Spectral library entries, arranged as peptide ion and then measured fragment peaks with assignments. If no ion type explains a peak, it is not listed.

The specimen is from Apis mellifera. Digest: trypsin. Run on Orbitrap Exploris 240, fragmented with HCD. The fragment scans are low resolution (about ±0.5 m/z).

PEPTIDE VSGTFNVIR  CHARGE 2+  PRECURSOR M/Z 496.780
120.2: 999 [Imm-F]
159.1: 684 [a2]
169.2: 282 [b2-H2O]
175.2: 626 [y1]
187.2: 667 [b2]
226.1: 201 [b3-H2O]
251.2: 196 [y4++]
270.2: 170 [y2-H2O]
271.2: 200 [y2-NH3]
288.3: 265 [y2]
501.3: 408 [y4]
648.4: 287 [y5]
806.5: 547 [y7]
807.5: 325 [y7 iso1]
893.6: 724 [y8]
894.6: 386 [y8 iso1]
Certainty: secure, 99%

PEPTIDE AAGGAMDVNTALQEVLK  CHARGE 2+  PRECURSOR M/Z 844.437
143.2: 244 [b2]
147.2: 262 [y1]
229.2: 495 [a4]
242.2: 265 [y2-H2O]
257.2: 999 [b4]
260.2: 438 [y2]
300.3: 515 [a5]
328.3: 525 [b5]
359.3: 243 [y3]
470.4: 288 [y4-H2O]
488.3: 449 [y4]
616.4: 346 [y5]
729.5: 360 [y6]
800.5: 364 [y7]
901.6: 256 [y8]
1015.7: 632 [y9]
1016.6: 235 [y9 iso1]
1114.8: 268 [y10]
1229.7: 407 [y11]
1230.7: 212 [y11 iso1]
1360.8: 308 [y12]
Certainty: secure, 99%

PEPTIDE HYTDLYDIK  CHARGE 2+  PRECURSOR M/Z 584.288
129.2: 655 [y1-H2O]
136.2: 705 [Imm-Y]
147.2: 999 [y1]
242.2: 138 [y2-H2O]
260.3: 957 [y2]
273.2: 731 [a2]
301.3: 743 [b2]
357.3: 159 [y3-H2O]
375.3: 265 [y3]
517.3: 230 [b4]
602.4: 131 [a5]
630.3: 238 [b5]
908.5: 373 [b7]
909.5: 178 [b7 iso1]
1030.6: 131 [y8]
Certainty: secure, 99%

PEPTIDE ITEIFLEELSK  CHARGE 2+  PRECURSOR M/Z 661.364
120.2: 999 [Imm-F]
129.2: 587 [y1-H2O]
147.2: 464 [y1]
187.2: 660 [a2]
197.2: 732 [b2-H2O]
215.2: 492 [b2]
217.2: 238 [y2-NH3]
234.2: 344 [y2]
316.2: 192 [a3]
326.2: 381 [b3-H2O]
344.2: 315 [b3]
347.3: 203 [y3]
476.3: 263 [y4]
605.4: 237 [y5]
718.5: 191 [y6]
865.6: 429 [y7]
Certainty: secure, 99%